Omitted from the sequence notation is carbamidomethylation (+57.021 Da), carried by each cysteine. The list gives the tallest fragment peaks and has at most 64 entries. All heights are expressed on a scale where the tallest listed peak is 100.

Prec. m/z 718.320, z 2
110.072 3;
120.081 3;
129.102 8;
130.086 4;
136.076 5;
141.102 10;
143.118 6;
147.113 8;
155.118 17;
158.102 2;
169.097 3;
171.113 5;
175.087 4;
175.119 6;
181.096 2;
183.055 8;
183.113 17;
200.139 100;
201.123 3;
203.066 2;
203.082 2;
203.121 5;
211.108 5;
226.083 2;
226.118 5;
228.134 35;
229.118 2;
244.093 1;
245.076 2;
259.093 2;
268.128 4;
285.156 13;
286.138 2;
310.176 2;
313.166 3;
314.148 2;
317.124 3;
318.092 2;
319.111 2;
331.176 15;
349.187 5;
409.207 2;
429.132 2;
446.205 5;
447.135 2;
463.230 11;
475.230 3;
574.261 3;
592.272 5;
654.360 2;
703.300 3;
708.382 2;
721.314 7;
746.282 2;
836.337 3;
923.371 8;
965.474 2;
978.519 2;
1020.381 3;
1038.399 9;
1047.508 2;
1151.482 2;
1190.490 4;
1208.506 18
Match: NIGLDSDEENW(ox)K (90%)
PTMs: oxidation on W11
Elemental formula: C60H90N16O25
Theoretical neutral mass: 1434.6263 Da
Explained intensity: 72%
Backbone bonds with an ion: 10 of 11
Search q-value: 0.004
Residues whose order the peaks leave open: N1-I2
Fragment assignments: {"y(1)-H2O+": 129.10, "y(1)-NH3+": 130.09, "internal IG-CO": 143.12, "y(1)+": 147.11, "internal IG": 171.11, "a(2)+": 200.14, "internal LD-CO": 201.12, "internal DS": 203.07, "b(2)-NH3+": 211.11, "internal EN-H2O": 226.08, "b(2)+": 228.13, "internal LD": 229.12, "internal EN": 244.09, "internal DE": 245.08, "internal EE": 259.09, "b(3)-NH3+": 268.13, "b(3)+": 285.16, "internal GLD": 286.14, "internal NW(ox)": 317.12, "internal DSD": 318.09, "y(2)-H2O+": 331.18, "y(2)+": 349.19, "y(3)-NH3+": 446.21, "internal DSDE": 447.14, "y(3)+": 463.23, "y(4)-H2O+": 574.26, "y(4)+": 592.27, "y(5)-H2O+": 703.30, "y(5)+": 721.31, "y(6)+": 836.34, "y(7)+": 923.37, "y(8)-H2O+": 1020.38, "y(8)+": 1038.40, "y(9)+": 1151.48, "y(10)-H2O+": 1190.49, "y(10)+": 1208.51}

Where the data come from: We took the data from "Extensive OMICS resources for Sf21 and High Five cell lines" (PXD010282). The study covers Spodoptera frugiperda and Trichoplusia ni. Recorded for this sample: strain: Sf21; material: cells; extract: tryptic peptides, high pH reversed-phase prefractionated; method: MaxQuant Andromeda peak list, HCD FTMS. Proteolysis was carried out with trypsin. Where isotope peaks gave a fragment's charge, it was converted to its singly charged m/z.